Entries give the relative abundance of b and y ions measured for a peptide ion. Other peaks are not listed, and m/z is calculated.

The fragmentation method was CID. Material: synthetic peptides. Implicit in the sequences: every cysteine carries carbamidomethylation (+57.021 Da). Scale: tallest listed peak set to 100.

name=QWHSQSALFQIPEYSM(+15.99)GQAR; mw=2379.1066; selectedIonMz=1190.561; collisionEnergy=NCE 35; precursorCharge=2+
mz | I(rel) % | assignment
---: | ---: | ---:
431.236 | 3 | y4
452.204 | 2 | b3
539.236 | 1 | b4
578.271 | 1 | y5
665.304 | 7 | y6
667.295 | 2 | b5
754.327 | 2 | b6
825.364 | 2 | b7
828.367 | 8 | y7
921.446 | 16 | y16(2+)
938.448 | 8 | b8
957.409 | 2 | y8
1003.957 | 1 | b17(2+)
1054.462 | 100 | y9
1067.986 | 3 | b18(2+)
1085.516 | 12 | b9
1103.505 | 4 | b19(2+)
1167.546 | 19 | y10
1213.575 | 5 | b10
1295.605 | 10 | y11
1326.659 | 26 | b11
1442.673 | 12 | y12
1552.754 | 1 | b13
1555.757 | 4 | y13
1626.794 | 2 | y14
1713.827 | 2 | y15
1715.818 | 7 | b14
1928.917 | 1 | y17

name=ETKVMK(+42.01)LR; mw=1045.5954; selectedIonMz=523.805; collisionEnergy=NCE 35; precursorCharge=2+
mz | I(rel) % | assignment
---: | ---: | ---:
175.119 | 8 | y1
231.098 | 3 | b2
288.203 | 9 | y2
344.712 | 3 | y5(2+)
359.193 | 9 | b3
380.207 | 1 | b6(2+)
408.760 | 46 | y6(2+)
436.749 | 6 | b7(2+)
458.261 | 31 | b4
459.284 | 100 | y7(2+)
589.349 | 67 | y4
688.417 | 49 | y5
759.407 | 1 | b6
816.512 | 10 | y6
872.491 | 6 | b7
917.560 | 6 | y7

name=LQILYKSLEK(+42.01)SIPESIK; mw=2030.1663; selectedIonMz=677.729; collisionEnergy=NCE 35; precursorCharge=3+
mz | I(rel) % | assignment
---: | ---: | ---:
242.150 | 11 | b2
347.229 | 6 | y3
355.234 | 6 | b3
468.318 | 4 | b4
472.277 | 3 | y8(2+)
536.798 | 6 | y9(2+)
573.324 | 47 | y5
593.340 | 1 | y10(2+)
629.874 | 8 | b10(2+)
631.381 | 5 | b5
636.856 | 2 | y11(2+)
686.408 | 4 | y6
700.903 | 5 | y12(2+)
729.932 | 9 | b12(2+)
759.476 | 2 | b6
773.440 | 13 | y7
782.435 | 16 | y13(2+)
838.977 | 35 | y14(2+)
842.980 | 22 | b14(2+)
886.496 | 5 | b15(2+)
895.519 | 100 | y15(2+)
943.038 | 9 | b16(2+)
943.546 | 5 | y8
959.592 | 3 | b8
1072.589 | 1 | y9
1088.635 | 2 | b9

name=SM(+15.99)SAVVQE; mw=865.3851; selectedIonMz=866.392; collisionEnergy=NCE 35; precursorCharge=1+
mz | I(rel) % | assignment
---: | ---: | ---:
276.119 | 8 | y2
322.107 | 2 | b3
375.187 | 38 | y3
393.144 | 9 | b4
474.256 | 79 | y4
492.212 | 78 | b5
545.293 | 8 | y5
591.281 | 100 | b6
632.325 | 22 | y6
719.339 | 81 | b7

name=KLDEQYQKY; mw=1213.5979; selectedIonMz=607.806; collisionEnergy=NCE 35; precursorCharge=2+
mz | I(rel) % | assignment
---: | ---: | ---:
182.081 | 3 | y1
242.186 | 5 | b2
310.176 | 27 | y2
357.213 | 18 | b3
438.235 | 4 | y3
486.256 | 12 | b4
487.217 | 1 | y7(2+)
517.269 | 3 | b8(2+)
601.298 | 5 | y4
614.314 | 9 | b5
729.357 | 10 | y5
777.378 | 30 | b6
858.399 | 23 | y6
905.436 | 100 | b7
973.426 | 29 | y7
1033.531 | 20 | b8
1086.510 | 27 | y8

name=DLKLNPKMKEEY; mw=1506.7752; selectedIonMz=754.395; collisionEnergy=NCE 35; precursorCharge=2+
mz | I(rel) % | assignment
---: | ---: | ---:
229.118 | 1 | b2
311.124 | 4 | y2
357.213 | 7 | b3
405.248 | 1 | b7(2+)
440.166 | 3 | y3
462.728 | 2 | y7(2+)
470.297 | 28 | b4
470.768 | 10 | b8(2+)
519.750 | 1 | y8(2+)
534.815 | 6 | b9(2+)
568.261 | 22 | y4
576.292 | 6 | y9(2+)
584.340 | 35 | b5
599.337 | 18 | b10(2+)
640.339 | 66 | y10(2+)
663.858 | 100 | b11(2+)
681.393 | 6 | b6
696.881 | 86 | y11(2+)
699.302 | 18 | y5